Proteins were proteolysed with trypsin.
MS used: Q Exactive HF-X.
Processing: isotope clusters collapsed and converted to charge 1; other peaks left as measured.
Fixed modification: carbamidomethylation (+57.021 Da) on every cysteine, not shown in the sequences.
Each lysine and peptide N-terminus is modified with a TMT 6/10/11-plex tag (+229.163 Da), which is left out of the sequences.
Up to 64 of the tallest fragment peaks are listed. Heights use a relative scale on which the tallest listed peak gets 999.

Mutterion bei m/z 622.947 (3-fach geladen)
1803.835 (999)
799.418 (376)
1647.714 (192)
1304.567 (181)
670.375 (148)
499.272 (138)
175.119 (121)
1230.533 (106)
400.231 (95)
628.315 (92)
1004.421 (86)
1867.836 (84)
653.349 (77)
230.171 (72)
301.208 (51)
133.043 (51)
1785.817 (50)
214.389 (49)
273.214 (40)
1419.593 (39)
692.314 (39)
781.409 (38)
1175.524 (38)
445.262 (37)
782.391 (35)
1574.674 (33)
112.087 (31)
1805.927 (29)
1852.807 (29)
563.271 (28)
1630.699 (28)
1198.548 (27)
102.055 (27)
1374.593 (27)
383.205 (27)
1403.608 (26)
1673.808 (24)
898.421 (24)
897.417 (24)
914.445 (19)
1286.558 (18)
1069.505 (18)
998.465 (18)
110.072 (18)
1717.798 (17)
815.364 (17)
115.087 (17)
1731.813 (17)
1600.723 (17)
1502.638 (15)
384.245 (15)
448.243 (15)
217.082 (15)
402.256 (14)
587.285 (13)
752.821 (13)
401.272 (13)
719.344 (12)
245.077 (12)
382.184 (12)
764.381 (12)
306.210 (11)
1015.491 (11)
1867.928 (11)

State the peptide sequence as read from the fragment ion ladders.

The 3+ precursor ion, m/z 622.947, has neutral mass 1865.819 Da.

y series | from C-terminus | start H2O + H+ (19.018):
y1 175.119: +156.101 = R
y3 400.231: +225.112 = a gap that could be P + Q
y? 670.375: +270.144 = a gap that could be N + R
y? 799.418: +129.043 = E
y? 914.445: +115.027 = D
y? 1015.491: +101.046 = T
y? 1175.524: +160.033 = C(+57.02)
y? 1304.567: +129.043 = E
y? 1419.593: +115.026 = D
Step from the last y ion to MH+: 447.23 = a gap that could be A + M(+15.99), or M + S, after taking off the terminal +229.16

From the N-terminus, the b series, with one proton (1.007) as its origin:
b1 301.208: +300.201 = A with the terminal +229.16
b2 448.243: +147.035 = M(+15.99)
b3 563.271: +115.028 = D
b4 692.314: +129.043 = E

Result: AM(ox)DECTDE<gap 270.144><gap 225.112>R, incomplete where a mass is shown.

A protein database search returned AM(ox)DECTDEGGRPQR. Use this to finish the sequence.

270.144 = GGR (calculated 270.144)
225.112 = PQ (calculated 225.111)
The peptide's calculated mass is 1865.820 Da.

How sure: 99%
What each peak is:
| m/z | ion |
|---|---|
| 102.055 | imm E |
| 112.087 | imm R-NH3 |
| 133.043 | imm C(cam) |
| 175.119 | y1+ |
| 230.171 | tag ion |
| 273.214 | a1+ |
| 301.208 | b1+ |
| 383.205 | y3-NH3+ |
| 384.245 | b2-CH4SO+ |
| 400.231 | y3+ |
| 448.243 | b2+ |
| 499.272 | b3-CH4SO+ |
| 563.271 | b3+ |
| 628.315 | b4-CH4SO+ |
| 653.349 | y6-NH3+ |
| 670.375 | y6+ |
| 692.314 | b4+ |
| 781.409 | y7-H2O+ |
| 782.391 | y7-NH3+ |
| 799.418 | y7+ |
| 897.417 | y8-NH3+ |
| 898.421 | y8-NH3+ M+1 |
| 914.445 | y8+ |
| 998.465 | y9-NH3+ |
| 1004.421 | b7-CH4SO+ |
| 1015.491 | y9+ |
| 1175.524 | y10+ |
| 1286.558 | y11-H2O+ |
| 1304.567 | y11+ |
| 1403.608 | b11-CH4SO+ |
| 1419.593 | y12+ |
| 1502.638 | y13-CH4SO+ |